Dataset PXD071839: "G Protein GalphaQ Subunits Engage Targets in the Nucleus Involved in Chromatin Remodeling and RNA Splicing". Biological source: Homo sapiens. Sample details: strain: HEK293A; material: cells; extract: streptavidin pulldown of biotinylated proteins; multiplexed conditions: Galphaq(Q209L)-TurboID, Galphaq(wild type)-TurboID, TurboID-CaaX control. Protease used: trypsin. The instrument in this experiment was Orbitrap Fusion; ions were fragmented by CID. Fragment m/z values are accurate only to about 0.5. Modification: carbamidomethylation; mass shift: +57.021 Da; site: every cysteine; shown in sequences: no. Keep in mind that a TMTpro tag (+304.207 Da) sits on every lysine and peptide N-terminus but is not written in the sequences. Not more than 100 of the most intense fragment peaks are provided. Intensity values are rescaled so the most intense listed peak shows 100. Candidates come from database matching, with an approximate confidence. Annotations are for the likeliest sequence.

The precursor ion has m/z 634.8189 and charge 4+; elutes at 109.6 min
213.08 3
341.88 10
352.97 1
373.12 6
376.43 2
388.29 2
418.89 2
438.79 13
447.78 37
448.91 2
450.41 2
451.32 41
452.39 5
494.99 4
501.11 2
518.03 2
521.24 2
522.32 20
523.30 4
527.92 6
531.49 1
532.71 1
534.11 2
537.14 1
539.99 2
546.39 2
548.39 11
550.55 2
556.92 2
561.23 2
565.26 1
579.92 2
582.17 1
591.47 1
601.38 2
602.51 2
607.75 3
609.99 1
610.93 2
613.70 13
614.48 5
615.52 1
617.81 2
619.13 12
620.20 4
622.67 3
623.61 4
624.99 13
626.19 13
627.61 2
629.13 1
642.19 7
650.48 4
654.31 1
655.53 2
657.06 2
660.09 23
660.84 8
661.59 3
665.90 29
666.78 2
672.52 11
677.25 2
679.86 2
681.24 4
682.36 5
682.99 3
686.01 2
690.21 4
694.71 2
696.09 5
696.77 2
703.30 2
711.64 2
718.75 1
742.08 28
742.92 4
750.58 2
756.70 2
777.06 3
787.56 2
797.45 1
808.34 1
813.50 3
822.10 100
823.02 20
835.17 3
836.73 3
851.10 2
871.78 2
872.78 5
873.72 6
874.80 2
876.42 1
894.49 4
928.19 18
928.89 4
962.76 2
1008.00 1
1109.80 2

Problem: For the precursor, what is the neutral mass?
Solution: It comes to 2535.246 Da, via (m/z − 1.00728) × 4.

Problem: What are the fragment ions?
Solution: {"341.88": "y3++", "447.78": "y5++", "451.32": "y1", "522.32": "y2", "613.70": "y12+++", "660.09": "b8++", "682.36": "y3", "742.08": "b9++", "822.10": "b10++", "894.49": "y5", "928.19": "b12++"}

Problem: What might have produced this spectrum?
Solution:
1) FVFHQEQVYCPDCAK 0.99